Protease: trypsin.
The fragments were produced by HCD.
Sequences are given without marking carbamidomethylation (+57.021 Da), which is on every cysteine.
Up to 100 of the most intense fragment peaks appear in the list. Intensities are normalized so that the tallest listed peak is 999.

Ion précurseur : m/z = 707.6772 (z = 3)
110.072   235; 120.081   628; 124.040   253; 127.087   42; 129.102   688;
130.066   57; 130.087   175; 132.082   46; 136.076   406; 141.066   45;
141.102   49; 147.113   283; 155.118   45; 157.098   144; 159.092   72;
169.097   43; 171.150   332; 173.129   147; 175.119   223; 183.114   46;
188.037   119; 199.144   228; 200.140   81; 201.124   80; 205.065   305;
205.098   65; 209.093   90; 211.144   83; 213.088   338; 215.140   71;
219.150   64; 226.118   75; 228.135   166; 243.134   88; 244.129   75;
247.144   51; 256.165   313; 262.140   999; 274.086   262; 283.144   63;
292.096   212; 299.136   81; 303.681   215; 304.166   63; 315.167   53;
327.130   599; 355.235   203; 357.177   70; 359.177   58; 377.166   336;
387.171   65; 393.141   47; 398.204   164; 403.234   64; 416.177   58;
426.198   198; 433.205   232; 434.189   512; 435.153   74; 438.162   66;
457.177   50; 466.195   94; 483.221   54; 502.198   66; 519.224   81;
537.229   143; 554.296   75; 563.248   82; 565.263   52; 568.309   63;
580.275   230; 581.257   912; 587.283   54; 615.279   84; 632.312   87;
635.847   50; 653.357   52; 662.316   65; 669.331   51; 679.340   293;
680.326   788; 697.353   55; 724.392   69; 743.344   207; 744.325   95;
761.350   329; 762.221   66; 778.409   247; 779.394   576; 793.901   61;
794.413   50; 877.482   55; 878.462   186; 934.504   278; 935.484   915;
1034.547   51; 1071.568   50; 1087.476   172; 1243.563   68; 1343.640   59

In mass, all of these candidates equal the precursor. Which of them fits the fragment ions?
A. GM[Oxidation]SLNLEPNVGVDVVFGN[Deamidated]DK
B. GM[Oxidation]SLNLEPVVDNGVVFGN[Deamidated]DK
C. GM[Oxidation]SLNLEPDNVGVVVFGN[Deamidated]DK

Choice C (GM[Oxidation]SLNLEPDNVGVVVFGN[Deamidated]DK).

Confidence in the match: secure
Peak labels: 120.08: immonium F; 129.10: y1-H2O; 130.09: y1-NH3; 141.07: b2-CH4SO; 147.11: y1; 157.10: VG internal; 171.15: VV-CO internal; 173.13: SL-CO internal; 183.11: SL-H2O internal; 199.14: VV internal; 200.14: LN-CO internal; 201.12: SL internal; 205.07: b2; 205.10: FG internal; 213.09: PD internal; 215.14: LE-CO internal; 219.15: VF-CO internal; 228.14: LN internal; 243.13: LE internal; 244.13: y2-H2O; 247.14: VF internal; 256.17: VGV internal; 262.14: y2; 274.09: b3-H2O; 292.10: b3; 304.17: VFG internal; 315.17: SLN internal; 327.13: PDN internal; 355.24: VGVV internal; 357.18: NLE internal; 377.17: y3; 387.17: b4-H2O; 403.23: VVFG internal; 416.18: y4-H2O; 426.20: PDNV internal; 434.19: y4; 435.15: FGN[Deamidated]D internal; 483.22: PDNVG internal; 502.20: b5-NH3; 519.22: b5; 563.25: y5-H2O; 568.31: b6-CH4SO; 581.26: y5; 615.28: b6-NH3; 632.31: b6; 662.32: y6-H2O; 680.33: y6; 697.35: b7-CH4SO; 743.34: b7-H2O; 744.33: b7-NH3; 761.35: b7; 779.39: y7; 878.46: y8; 935.48: y9; 1034.55: y10; 1087.48: b10; 1243.56: b12; 1343.64: y13-NH3